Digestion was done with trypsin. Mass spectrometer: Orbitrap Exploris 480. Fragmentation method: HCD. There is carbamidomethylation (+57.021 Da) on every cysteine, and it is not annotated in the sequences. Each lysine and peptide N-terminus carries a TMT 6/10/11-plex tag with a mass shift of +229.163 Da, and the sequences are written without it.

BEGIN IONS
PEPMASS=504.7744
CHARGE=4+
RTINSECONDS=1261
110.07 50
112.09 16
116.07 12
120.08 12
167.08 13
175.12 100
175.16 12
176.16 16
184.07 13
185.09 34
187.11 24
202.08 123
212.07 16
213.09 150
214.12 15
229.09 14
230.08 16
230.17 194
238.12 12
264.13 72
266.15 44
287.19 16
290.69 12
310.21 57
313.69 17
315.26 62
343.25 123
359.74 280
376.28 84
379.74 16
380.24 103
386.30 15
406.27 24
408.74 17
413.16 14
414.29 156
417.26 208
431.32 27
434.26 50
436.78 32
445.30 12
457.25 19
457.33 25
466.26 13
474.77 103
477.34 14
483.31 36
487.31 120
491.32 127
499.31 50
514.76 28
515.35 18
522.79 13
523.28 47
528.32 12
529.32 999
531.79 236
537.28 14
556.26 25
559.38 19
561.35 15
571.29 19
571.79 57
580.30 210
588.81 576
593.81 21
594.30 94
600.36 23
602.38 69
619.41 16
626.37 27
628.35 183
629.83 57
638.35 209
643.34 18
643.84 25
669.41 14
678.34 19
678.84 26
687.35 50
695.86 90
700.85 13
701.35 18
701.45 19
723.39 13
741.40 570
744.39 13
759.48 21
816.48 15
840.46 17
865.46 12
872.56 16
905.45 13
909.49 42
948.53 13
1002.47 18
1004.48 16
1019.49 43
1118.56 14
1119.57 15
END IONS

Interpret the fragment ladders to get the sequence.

Precursor: m/z 504.7744; charge: 4+; neutral mass: 2015.068 Da.

y series from the C-terminal end, starting value H2O + H+ (19.018):
y1 175.12: +156.10 = R
y3 619.41: +444.29 = perhaps K(+229.16) + S (order unknown)
y? 948.53: +329.12 = an unassigned stretch
MH+ minus the last y ion: 1067.55 = an unassigned stretch

In the b series, reading runs from the N-terminus and begins at a proton (1.007):
b1 343.25: +342.24 = L/I with the terminal +229.16
b2 414.29: +71.04 = A
b3 529.32: +115.03 = D
b4 626.37: +97.05 = P
b5 741.40: +115.03 = D
b6 840.46: +99.06 = V

The complement of y 948.53 lies 228.09 from b 840.46: perhaps D + L/I, or E + V, or M + P, or N + N (order unknown)

Reading, N- to C-terminus: LADPDV{228.09}{329.12}{444.29}R (unresolved stretches are given as masses). I and L are not distinguished.

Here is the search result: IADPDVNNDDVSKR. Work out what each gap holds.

228.09 Da is NN, whose residues add up to 228.086.
329.12 Da is DDV, whose residues add up to 329.122.
444.29 Da is SK[TMT6plex], whose residues add up to 444.290.
Calculated mass 2015.069 Da; observed 2015.068 Da.

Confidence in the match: 99%
Annotation:
112.09,imm. R-NH3
175.12,y1
185.09,internal DP-CO
187.11,internal VS
213.09,internal DP
214.12,internal VN
229.09,internal NN
230.08,internal ND
230.17,cleaved tag
310.21,y3++
315.26,a1
343.25,b1
359.74,y4++
386.30,a2
408.74,y5-NH3++
414.29,b2
417.26,y5++
445.30,internal SK
466.26,y6-NH3++
474.77,y6++
515.35,y2-NH3
522.79,y7-H2O++
523.28,y7-NH3++
529.32,b3
531.79,y7++
580.30,y8-NH3++
588.81,y8++
602.38,y3-NH3
619.41,y3
626.37,b4
629.83,y9-NH3++
638.35,y9++
687.35,y10-NH3++
695.86,y10++
701.45,y4-NH3
723.39,b5-H2O
741.40,b5
744.39,y11++
816.48,y5-NH3
840.46,b6
948.53,y6